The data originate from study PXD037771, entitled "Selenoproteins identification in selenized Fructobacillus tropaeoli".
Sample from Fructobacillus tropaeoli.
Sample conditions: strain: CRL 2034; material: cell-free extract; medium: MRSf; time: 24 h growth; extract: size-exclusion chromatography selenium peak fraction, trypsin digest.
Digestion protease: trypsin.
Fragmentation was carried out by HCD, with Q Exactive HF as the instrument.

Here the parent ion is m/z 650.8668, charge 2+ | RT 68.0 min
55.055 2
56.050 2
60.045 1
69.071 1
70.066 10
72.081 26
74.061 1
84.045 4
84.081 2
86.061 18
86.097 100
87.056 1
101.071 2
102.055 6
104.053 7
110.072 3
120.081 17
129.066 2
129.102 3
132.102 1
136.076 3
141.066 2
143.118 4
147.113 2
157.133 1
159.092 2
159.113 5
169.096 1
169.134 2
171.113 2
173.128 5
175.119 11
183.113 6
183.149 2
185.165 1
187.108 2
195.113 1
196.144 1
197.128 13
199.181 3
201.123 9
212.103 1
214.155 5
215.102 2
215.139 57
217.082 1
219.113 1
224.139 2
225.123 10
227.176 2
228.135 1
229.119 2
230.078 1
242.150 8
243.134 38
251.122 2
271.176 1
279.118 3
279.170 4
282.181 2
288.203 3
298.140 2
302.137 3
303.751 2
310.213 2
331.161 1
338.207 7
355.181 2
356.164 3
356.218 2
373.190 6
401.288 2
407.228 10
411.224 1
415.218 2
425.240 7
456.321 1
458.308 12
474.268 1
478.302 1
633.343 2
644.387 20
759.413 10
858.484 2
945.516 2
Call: ELLSVDWGLLR (0.99)
PTMs: none
Chemical formula: C60H97N15O17
Precursor error: +0.3 ppm
Observed mass: 1299.719 Da
Residues whose order the peaks leave open: E1-L2
Marked peaks: Imm-L/I = 86.10; a_2 = 215.14; b_2 = 243.13; Imm-V = 72.08; y_5 = 644.39; y_4 = 458.31; y_1 = 175.12; y_6 = 759.41; b_2-H2O = 225.12; internal-LS = 201.12; b_4-H2O = 425.24; b_3-H2O = 338.21; internal-LS-H2O = 183.11; a_1 = 102.06; internal-LS-CO = 173.13; internal-SV-CO = 159.11; internal-GL-CO = 143.12; Imm-E-H2O = 84.05; y_2 = 288.20; internal-LL-CO = 199.18; internal-SVD = 302.14; Imm-W = 159.09; y_8 = 945.52; internal-SV = 187.11; y_7 = 858.48; internal-GL = 171.11; b_3 = 356.22; internal-LSVD = 415.22; internal-LL = 227.18; y_3 = 401.29; internal-VD = 215.10; y_2-NH3 = 271.18; Imm-S = 60.05; internal-SV-H2O = 169.10